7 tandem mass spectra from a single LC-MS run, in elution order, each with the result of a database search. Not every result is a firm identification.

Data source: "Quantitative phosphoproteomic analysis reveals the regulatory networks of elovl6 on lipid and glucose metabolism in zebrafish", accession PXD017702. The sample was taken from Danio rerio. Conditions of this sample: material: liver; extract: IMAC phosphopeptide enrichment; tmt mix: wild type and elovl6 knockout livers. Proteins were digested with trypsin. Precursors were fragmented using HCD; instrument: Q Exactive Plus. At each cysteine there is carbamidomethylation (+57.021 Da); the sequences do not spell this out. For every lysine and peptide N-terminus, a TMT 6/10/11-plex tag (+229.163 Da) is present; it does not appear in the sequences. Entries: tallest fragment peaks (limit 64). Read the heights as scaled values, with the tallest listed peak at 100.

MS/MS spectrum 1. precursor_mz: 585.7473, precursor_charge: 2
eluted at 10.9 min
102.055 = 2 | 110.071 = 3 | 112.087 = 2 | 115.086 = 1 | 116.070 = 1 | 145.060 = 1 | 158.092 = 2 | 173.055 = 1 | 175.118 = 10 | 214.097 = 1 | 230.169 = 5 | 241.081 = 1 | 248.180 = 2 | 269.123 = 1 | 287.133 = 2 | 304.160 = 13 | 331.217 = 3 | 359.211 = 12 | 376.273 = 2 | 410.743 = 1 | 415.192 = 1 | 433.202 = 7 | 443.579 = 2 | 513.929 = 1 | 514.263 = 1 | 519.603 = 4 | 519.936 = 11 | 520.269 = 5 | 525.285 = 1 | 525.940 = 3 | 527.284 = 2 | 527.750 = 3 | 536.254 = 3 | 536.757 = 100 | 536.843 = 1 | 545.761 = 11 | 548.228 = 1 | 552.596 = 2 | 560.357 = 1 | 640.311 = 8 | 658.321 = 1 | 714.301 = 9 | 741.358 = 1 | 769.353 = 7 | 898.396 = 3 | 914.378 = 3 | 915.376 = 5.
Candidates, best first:
1. EPS[Phospho]DEER (very likely, 90%)
Elemental formula: C41[13C]4H73N11[15N]O22P; Protein match: Eukaryotic translation initiation factor 4H (eif4h, A0A0R4IG09); Location: 219-225; Residues whose order the peaks leave open: P2-S3
Fragment annotation: 102.055 -> imm E | 112.087 -> imm R-NH3 | 158.092 -> y1-NH3 | 175.118 -> y1 | 230.169 -> intact tag | 287.133 -> y2-NH3 | 304.160 -> y2 | 331.217 -> a1 | 359.211 -> b1 | 415.192 -> y3-H2O | 433.202 -> y3 | 525.285 -> b3-H3PO4 | 536.757 -> prec-H3PO4²⁺ | 548.228 -> y4 | 640.311 -> b4-H3PO4 | 714.301 -> y6-H3PO4 | 769.353 -> b5-H3PO4 | 898.396 -> b6-H3PO4

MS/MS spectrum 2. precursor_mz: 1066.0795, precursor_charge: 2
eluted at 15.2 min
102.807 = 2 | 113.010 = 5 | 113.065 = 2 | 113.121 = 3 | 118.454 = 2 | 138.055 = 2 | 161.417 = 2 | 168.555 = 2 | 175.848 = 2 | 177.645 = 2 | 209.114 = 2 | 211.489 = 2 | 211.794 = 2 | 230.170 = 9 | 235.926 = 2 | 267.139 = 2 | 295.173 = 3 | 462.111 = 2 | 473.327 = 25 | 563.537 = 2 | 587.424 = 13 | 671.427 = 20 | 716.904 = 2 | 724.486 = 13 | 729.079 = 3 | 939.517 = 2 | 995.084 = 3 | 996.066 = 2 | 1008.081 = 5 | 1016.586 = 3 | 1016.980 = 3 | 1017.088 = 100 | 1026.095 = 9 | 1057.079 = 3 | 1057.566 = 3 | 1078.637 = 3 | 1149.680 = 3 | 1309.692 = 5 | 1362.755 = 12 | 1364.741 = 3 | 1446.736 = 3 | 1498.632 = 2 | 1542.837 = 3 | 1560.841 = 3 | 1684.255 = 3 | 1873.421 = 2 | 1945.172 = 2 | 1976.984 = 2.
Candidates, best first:
1. KHPQEASGS[Phospho]PTPK (likely, 80%)
2. KHPQEAS[Phospho]GSPTPK (long shot, 20%)
Positional isomers that this scan does not fully resolve.
Protein match: High mobility group protein HMG-I/HMG-Y (hmga1a, E9QD31); Location: 27-39
Fragment annotation, assuming the first: 230.170 -> intact tag | 473.327 -> y2 | 587.424 -> b1 | 671.427 -> y4 | 724.486 -> b2 | 1017.088 -> prec-H3PO4²⁺ | 1057.079 -> prec-H2O²⁺ | 1057.566 -> prec-NH3²⁺ | 1078.637 -> b5 | 1149.680 -> b6 | 1309.692 -> y11-H3PO4 | 1362.755 -> b9-H3PO4 | 1560.841 -> b11-H3PO4

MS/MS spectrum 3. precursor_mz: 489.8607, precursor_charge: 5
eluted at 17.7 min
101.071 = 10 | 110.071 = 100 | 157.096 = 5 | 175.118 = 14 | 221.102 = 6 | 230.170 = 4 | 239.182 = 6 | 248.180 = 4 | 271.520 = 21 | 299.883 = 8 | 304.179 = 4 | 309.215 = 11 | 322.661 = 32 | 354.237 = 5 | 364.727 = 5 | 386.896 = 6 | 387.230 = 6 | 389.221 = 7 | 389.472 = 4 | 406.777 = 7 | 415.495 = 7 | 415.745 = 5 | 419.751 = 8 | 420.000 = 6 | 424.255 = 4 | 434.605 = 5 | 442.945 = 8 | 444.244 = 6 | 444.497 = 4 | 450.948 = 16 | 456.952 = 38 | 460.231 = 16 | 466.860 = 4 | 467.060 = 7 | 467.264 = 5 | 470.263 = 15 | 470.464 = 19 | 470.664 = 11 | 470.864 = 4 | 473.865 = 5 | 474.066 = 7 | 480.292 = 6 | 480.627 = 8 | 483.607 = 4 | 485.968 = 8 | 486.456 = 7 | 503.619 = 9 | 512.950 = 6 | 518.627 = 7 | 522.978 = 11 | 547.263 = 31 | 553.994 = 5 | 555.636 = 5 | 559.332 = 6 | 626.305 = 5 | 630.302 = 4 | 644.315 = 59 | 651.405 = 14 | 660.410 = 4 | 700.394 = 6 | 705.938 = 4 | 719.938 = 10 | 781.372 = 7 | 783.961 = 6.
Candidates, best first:
1. RKS[Phospho]LYVNHQHPSGPMR (near certain, 99%)
Elemental formula: C98[13C]8H172N31[15N]2O29PS; Protein match: Cyclin Y (ccny, E7F3H3); Location: 88-103; Residues whose order the peaks leave open: R1-S3, L4-Y5, V6-N7, G13-M15
Fragment annotation: 101.071 -> imm Q | 110.071 -> imm H | 175.118 -> y1 | 230.170 -> intact tag | 304.179 -> b3³⁺ | 322.661 -> y6²⁺ | 406.777 -> b3-H3PO4²⁺ | 460.231 -> y4 | 467.264 -> b7³⁺ | 470.263 -> prec-H3PO4⁵⁺ | 470.464 -> prec-H3PO4⁵⁺ isotope | 470.664 -> prec-H3PO4⁵⁺ 2nd isotope | 470.864 -> prec-H3PO4⁵⁺ 3rd isotope | 486.456 -> prec-NH3⁵⁺ | 512.950 -> b8³⁺ | 547.263 -> y5 | 555.636 -> b9³⁺ | 626.305 -> y6-H2O | 630.302 -> y11²⁺ | 644.315 -> y6 | 651.405 -> b7-H3PO4²⁺ | 700.394 -> b7²⁺ | 719.938 -> b8-H3PO4²⁺ | 781.372 -> y7 | 783.961 -> b9-H3PO4²⁺

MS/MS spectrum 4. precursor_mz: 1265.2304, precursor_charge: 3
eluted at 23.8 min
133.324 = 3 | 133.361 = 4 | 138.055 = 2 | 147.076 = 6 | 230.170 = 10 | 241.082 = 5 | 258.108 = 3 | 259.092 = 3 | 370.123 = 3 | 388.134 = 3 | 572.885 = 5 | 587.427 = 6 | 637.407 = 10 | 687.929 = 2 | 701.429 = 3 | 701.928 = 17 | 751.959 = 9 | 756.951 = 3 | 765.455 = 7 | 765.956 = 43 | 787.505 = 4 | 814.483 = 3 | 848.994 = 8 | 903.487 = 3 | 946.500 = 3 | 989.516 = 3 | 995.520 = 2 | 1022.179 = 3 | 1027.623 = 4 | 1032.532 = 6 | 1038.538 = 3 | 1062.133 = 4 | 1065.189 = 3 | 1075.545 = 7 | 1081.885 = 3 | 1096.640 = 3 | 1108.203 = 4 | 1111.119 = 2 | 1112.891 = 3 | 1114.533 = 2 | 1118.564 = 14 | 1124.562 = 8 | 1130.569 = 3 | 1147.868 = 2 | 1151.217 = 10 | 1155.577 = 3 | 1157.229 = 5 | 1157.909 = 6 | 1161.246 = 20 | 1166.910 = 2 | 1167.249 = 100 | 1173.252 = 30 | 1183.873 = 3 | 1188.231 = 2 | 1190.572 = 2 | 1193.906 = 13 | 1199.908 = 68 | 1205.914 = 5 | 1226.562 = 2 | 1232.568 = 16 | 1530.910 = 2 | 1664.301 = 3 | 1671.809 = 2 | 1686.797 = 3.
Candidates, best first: no reliable match

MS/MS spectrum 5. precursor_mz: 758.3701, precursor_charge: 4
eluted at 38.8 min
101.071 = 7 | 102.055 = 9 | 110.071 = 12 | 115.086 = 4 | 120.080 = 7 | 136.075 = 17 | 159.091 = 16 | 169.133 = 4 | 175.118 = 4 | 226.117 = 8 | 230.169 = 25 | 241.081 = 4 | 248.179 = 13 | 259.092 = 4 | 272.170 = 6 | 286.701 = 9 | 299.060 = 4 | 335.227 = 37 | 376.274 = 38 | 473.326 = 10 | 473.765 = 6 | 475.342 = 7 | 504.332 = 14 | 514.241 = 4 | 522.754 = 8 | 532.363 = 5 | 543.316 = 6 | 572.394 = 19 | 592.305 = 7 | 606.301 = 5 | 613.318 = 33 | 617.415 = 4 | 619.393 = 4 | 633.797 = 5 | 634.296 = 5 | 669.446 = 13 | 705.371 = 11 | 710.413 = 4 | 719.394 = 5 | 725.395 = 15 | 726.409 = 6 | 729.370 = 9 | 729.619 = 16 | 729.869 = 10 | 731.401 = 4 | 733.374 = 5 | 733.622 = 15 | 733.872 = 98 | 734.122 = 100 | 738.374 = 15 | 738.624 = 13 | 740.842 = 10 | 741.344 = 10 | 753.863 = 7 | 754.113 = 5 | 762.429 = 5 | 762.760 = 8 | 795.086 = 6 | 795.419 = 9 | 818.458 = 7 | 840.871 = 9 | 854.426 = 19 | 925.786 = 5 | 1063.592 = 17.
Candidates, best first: unidentified

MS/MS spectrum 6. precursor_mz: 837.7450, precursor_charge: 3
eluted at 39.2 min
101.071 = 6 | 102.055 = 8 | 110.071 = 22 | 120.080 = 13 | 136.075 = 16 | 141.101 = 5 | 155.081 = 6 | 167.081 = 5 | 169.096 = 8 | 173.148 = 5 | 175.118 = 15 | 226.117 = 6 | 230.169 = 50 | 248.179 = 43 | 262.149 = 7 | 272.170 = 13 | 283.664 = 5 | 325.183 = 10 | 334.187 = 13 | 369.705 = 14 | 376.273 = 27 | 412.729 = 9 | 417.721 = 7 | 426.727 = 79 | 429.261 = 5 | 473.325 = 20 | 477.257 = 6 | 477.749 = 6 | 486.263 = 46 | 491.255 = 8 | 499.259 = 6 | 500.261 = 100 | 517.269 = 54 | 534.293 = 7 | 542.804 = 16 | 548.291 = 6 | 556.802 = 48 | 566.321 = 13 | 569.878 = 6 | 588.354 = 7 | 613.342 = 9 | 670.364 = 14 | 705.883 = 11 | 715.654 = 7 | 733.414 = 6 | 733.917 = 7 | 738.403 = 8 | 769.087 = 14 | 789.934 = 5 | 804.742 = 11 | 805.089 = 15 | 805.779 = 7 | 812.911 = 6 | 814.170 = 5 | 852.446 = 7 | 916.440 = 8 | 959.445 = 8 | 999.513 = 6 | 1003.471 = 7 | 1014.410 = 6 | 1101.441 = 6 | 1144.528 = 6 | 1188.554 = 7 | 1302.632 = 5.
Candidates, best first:
1. GAAHTANFLLNASGGTTT[Phospho]PASSR (likely, 75%)
2. GAAHTANFLLNASGGTT[Phospho]TPASSR (long shot, 10%)
3. GAAHTANFLLNASGGT[Phospho]TTPASSR (long shot, 10%)
Positional isomers that this scan does not fully resolve.
Protein match: ATP-citrate synthase isoform X1 (aclya, A0AC58ILN4); Location: 430-452
Fragment annotation, assuming the first: 110.071 -> imm H | 120.080 -> imm F | 141.101 -> internal PA-CO | 169.096 -> internal PA | 175.118 -> y1 | 230.169 -> intact tag | 262.149 -> y2 | 283.664 -> b4²⁺ | 325.183 -> b5-H2O²⁺ | 334.187 -> b5²⁺ | 369.705 -> b6²⁺ | 417.721 -> b7-H2O²⁺ | 426.727 -> b7²⁺ | 429.261 -> b3 | 491.255 -> b8-H2O²⁺ | 499.259 -> y5-H2O | 500.261 -> b8²⁺ | 517.269 -> y5 | 548.291 -> b9-NH3²⁺ | 556.802 -> b9²⁺ | 566.321 -> b4 | 613.342 -> b10²⁺ | 670.364 -> b11²⁺ | 705.883 -> b12²⁺ | 738.403 -> b6 | 852.446 -> b7 | 916.440 -> y10-H3PO4 | 999.513 -> b8 | 1003.471 -> y11-H3PO4 | 1014.410 -> y10 | 1101.441 -> y11 | 1188.554 -> y13-H3PO4

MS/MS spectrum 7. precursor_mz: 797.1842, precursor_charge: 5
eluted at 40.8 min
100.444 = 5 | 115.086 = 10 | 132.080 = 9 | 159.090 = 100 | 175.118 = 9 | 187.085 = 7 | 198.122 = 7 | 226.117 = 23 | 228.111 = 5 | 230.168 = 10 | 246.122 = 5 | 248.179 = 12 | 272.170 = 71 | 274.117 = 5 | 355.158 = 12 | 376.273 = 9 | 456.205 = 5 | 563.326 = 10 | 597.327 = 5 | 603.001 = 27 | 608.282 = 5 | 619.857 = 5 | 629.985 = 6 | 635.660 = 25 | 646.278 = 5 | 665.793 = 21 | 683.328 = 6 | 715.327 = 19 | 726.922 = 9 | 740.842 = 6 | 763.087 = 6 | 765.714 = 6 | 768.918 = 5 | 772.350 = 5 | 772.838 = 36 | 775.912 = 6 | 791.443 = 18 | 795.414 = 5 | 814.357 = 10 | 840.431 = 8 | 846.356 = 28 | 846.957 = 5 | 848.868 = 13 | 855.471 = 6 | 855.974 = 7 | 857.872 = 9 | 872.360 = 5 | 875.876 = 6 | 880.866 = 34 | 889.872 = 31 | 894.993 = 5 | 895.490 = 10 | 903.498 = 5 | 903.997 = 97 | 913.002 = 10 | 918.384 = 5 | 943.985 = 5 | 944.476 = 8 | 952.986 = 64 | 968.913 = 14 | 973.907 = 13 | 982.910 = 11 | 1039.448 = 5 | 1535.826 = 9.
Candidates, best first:
1. VEM[Oxidation]GTSNHNDVDM[Oxidation]SWIPQETLNQINKAS[Phospho]PR (very likely, 90%)
Elemental formula: C159[13C]8H268N45[15N]2O59PS2; Protein match: Translocon-associated protein subunit alpha (ssr1, Q8AWW3); Location: 245-274; Residues whose order the peaks leave open: V1-N9, P17-Q18, T20-S28
Fragment annotation: 159.090 -> imm W | 175.118 -> y1 | 198.122 -> internal PQ-CO | 226.117 -> internal PQ | 230.168 -> intact tag | 246.122 -> internal SW-CO | 272.170 -> y2 | 274.117 -> internal SW | 355.158 -> internal PQE | 456.205 -> internal PQET | 608.282 -> b9²⁺ | 619.857 -> y9-H3PO4²⁺ | 635.660 -> y14³⁺ | 665.793 -> b10²⁺ | 683.328 -> internal PQETLN | 715.327 -> b11²⁺ | 726.922 -> y11-H3PO4²⁺ | 772.838 -> b12²⁺ | 775.912 -> y11²⁺ | 791.443 -> y12-H3PO4²⁺ | 840.431 -> y12²⁺ | 846.356 -> b13²⁺ | 855.471 -> y13-H3PO4²⁺ | 855.974 -> y13-H3PO4²⁺ isotope | 880.866 -> b14-H2O²⁺ | 889.872 -> b14²⁺ | 903.997 -> y14-H3PO4²⁺ | 943.985 -> y14-H2O²⁺ | 944.476 -> y14-NH3²⁺ | 952.986 -> y14²⁺ | 973.907 -> b15-H2O²⁺ | 982.910 -> b15²⁺ | 1039.448 -> b16²⁺